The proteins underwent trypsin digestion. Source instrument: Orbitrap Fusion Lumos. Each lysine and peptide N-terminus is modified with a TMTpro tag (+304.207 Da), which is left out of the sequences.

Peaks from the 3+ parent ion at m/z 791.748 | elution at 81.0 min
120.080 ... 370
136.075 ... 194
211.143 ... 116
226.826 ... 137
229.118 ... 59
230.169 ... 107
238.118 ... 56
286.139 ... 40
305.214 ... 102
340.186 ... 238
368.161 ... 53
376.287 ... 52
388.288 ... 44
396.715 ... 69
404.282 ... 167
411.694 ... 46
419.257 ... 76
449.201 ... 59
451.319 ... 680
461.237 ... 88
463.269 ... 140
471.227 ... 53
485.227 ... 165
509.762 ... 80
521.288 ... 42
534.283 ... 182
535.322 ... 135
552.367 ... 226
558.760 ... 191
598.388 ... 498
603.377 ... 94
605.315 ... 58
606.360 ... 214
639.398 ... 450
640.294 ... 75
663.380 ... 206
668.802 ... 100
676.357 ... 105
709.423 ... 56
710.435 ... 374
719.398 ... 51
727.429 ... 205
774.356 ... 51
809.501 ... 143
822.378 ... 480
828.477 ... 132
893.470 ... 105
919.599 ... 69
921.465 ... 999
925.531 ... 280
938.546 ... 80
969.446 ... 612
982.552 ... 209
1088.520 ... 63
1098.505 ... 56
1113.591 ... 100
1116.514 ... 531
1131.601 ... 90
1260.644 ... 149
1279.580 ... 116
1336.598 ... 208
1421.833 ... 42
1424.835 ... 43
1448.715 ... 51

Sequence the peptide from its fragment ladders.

In neutral form, the 3+ precursor at m/z 791.748 has a mass of 2372.222 Da.

y ions: C-terminus first, starting mass water plus a proton (19.018):
y1 451.319: +432.301 = K(+304.21)
y2 598.388: +147.069 = F
y3 727.429: +129.041 = E
y4 828.477: +101.048 = T
y5 925.531: +97.054 = P
y6 982.552: +57.021 = G
y7 1113.591: +131.039 = M
Mass difference, last y ion to MH+: 1259.64 = a gap, not read here

b ions read from the N-terminal end; the starting point is a proton (1.007):
b1 404.282: +403.275 = V with the terminal +304.21
b2 535.322: +131.040 = M
b3 606.360: +71.038 = A
b4 663.380: +57.020 = G
b6 921.465: +258.085 = a mass that would fit E + E
b8 1131.601: +210.136 = perhaps L/I + P (order unknown)
b9 1260.644: +129.043 = E
b11 1448.715: +188.071 = perhaps G + M, or S + T (order unknown)

Combined: VMAG[258.085 Da][210.136 Da]EMGPTEFK. These steps give only the mass of each gap.

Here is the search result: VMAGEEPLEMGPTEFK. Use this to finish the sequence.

- EE: calculated 258.085, observed 258.085
- PL: calculated 210.137, observed 210.136
Its calculated mass is 2372.225 Da, and the precursor gives 2372.222.

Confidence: near certain
Interpreted peaks: 120.08 -> immonium F | 211.14 -> int(PL) | 305.21 -> whole tag | 340.19 -> int(EPL) | 376.29 -> a1 | 404.28 -> b1 | 451.32 -> y1 | 463.27 -> y5^2 | 471.23 -> int(PLEM) | 535.32 -> b2 | 598.39 -> y2 | 606.36 -> b3 | 663.38 -> b4 | 709.42 -> y3-H2O | 727.43 -> y3 | 828.48 -> y4 | 893.47 -> a6 | 921.47 -> b6 | 925.53 -> y5 | 982.55 -> y6 | 1113.59 -> y7 | 1131.60 -> b8 | 1260.64 -> b9 | 1448.72 -> b11